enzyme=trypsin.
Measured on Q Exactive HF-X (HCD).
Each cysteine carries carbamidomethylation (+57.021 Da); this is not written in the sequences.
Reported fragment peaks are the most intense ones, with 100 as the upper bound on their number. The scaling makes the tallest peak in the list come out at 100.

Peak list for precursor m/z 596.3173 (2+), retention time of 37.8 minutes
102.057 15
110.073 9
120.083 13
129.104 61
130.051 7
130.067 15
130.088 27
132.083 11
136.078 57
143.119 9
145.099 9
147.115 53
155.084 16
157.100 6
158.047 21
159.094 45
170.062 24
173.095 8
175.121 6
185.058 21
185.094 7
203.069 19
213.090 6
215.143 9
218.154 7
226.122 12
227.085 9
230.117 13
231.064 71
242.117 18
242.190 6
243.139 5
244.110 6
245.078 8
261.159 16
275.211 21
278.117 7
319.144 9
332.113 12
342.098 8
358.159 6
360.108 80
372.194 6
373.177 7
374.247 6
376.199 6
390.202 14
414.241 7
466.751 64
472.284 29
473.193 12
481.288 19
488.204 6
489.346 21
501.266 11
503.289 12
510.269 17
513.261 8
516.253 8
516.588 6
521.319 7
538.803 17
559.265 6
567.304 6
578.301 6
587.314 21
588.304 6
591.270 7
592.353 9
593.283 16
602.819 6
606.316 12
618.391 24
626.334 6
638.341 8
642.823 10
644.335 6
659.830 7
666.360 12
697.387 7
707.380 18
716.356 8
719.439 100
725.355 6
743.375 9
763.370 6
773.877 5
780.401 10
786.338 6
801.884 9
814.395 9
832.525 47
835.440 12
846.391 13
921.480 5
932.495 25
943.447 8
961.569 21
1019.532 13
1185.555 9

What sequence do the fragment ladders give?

The precursor at m/z 596.3173 with charge 2+ has a neutral mass of 1190.620 Da.

Stepping through the y ions from the C-terminus, beginning from water plus a proton (19.018):
y1 147.115: +128.097 = K
y2 275.211: +128.096 = K
y4 489.346: +214.135 = tentatively L/I + T, order unknown
y5 618.391: +129.045 = E
y6 719.439: +101.048 = T
y7 832.525: +113.086 = L/I
y8 961.569: +129.044 = E
Subtracting the last y ion from MH+: 230.06 = a mass that would fit D + D

The b series goes from the N-terminus, and its starting value is a proton (1.007):
b2 231.064: +230.057 = a mass that would fit D + D
b3 360.108: +129.044 = E
b4 473.193: +113.085 = L/I

These steps get as far as <230.057>ELTE<214.135>KK, leaving the gaps open. Mass does not tell L from I, so L stands for either.

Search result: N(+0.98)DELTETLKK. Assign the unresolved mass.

230.057: N(+0.98)D, 230.054 by calculation
214.135: TL, 214.132 by calculation
Total: 1190.603 Da calculated, 1190.620 Da from the precursor.

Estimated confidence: 0.99
Peak annotations:
147.115 → y1
275.211 → y2
489.346 → y4
618.391 → y5
719.439 → y6
832.525 → y7
961.569 → y8
481.288 → y8^2+
538.803 → y9^2+
231.064 → b2
360.108 → b3
473.193 → b4
129.104 → y1-H2O
130.088 → y1-NH3
472.284 → y8-H2O^2+
342.098 → b3-H2O
203.069 → a2
332.113 → a3
587.314 → prec-H2O^2+
102.057 → immonium E